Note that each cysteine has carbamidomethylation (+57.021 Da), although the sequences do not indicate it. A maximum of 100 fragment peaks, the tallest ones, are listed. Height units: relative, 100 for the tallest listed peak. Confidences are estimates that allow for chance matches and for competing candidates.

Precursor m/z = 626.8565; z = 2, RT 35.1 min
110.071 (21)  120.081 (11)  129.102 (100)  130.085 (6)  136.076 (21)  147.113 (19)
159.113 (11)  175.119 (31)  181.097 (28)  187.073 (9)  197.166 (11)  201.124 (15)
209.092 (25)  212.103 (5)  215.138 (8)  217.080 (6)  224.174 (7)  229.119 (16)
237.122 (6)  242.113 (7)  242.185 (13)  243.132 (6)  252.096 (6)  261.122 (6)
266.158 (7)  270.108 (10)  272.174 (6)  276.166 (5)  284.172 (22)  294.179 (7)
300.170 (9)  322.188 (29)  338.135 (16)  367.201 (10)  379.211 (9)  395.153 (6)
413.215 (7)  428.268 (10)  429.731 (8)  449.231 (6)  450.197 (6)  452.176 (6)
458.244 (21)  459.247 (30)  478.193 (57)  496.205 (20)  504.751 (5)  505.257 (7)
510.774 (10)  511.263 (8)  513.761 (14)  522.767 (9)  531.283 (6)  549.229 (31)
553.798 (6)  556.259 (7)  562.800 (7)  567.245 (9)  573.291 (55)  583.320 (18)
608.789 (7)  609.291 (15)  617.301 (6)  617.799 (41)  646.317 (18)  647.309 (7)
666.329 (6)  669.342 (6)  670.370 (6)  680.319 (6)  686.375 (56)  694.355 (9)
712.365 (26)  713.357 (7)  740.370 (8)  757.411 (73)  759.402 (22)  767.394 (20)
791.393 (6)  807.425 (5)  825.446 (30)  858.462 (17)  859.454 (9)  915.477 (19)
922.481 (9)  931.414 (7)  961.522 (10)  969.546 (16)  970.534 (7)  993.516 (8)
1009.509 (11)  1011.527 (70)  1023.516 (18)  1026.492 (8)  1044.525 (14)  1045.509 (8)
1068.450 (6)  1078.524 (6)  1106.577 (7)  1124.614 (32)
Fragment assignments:
  147.113 y1 +K
  284.172 y2 +H
  413.215 y3 +E
  583.320 y5 +GI
  712.365 y6 +E
  825.446 y7 +I
  1011.527 y8 +W
  1124.614 y9 +L
  562.800 y9^2
  242.185 b2 +KL
  428.268 b3 +W
  969.546 b8
  553.798 b9^2 +H
  129.102 y1-H2O
  130.085 y1-NH3
  694.355 y6-H2O
  807.425 y7-H2O
  993.516 y8-H2O
  224.174 b2-H2O
  110.071 imm(H)
Sequences that fit:
#1 KLWIEGIEHK (confidence 0.99)
Modified residues: none
Elemental formula: C59H93N15O15
Calculated monoisotopic mass: 1251.6976 Da
Error: +0.7 ppm
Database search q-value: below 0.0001
Protein match: Exocyst complex component 4 (Exoc4, O35382)
Species: Mus musculus
Precursor neutral mass: 1251.698 Da

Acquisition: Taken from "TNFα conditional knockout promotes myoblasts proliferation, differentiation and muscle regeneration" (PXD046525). Sample from Mus musculus. Recorded for this sample: material: primary myoblasts; genotype: floxed control (Tnf flox); time: 2 days differentiation; extract: nuclear protein fraction. The peptides come from proteins digested with trypsin. MS instrument: Orbitrap Exploris 480 | fragmentation: HCD.